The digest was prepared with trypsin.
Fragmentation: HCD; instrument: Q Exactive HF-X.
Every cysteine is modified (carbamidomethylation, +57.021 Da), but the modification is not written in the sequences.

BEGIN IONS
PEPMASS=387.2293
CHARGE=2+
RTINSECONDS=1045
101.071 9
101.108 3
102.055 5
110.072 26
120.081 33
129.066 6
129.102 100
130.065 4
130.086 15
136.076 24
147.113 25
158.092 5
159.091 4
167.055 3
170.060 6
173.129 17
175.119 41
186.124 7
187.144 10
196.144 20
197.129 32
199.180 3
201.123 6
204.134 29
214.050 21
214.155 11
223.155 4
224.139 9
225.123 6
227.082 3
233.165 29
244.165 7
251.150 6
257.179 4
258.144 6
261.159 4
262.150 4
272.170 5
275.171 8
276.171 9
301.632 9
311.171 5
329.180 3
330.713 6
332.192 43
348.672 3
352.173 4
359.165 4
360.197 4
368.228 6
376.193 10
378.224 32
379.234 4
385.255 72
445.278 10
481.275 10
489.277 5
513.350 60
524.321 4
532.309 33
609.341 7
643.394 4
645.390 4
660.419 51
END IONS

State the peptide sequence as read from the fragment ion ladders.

Since the precursor at m/z 387.2293 has charge 2+, its neutral mass is 772.444 Da.

y ions read from the C-terminal end; the starting point is water plus a proton (19.018):
y1 147.113: +128.095 = K
y2 204.134: +57.021 = G
y3 275.171: +71.037 = A
y4 332.192: +57.021 = G
y5 445.278: +113.086 = L/I
y6 532.309: +87.031 = S
y7 645.390: +113.081 = L/I
Gap between the last y ion and the whole peptide (MH+): 128.06 = Q

The matching peptide is QLSLGAGK; 772.444 Da is its calculated mass. The mass differences alone cannot distinguish L from I.

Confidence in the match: 99%
Annotated peaks: 101.071 is a1 | 101.108 is Imm-K | 129.102 is y1-H2O | 130.086 is y1-NH3 | 147.113 is y1 | 186.124 is y2-H2O | 204.134 is y2 | 214.155 is a2 | 224.139 is b2-H2O | 225.123 is b2-NH3 | 258.144 is y3-NH3 | 275.171 is y3 | 311.171 is b3-H2O | 329.180 is b3 | 332.192 is y4 | 378.224 is parent-H2O++ | 445.278 is y5 | 481.275 is b5-H2O | 532.309 is y6 | 609.341 is b7-H2O | 645.390 is y7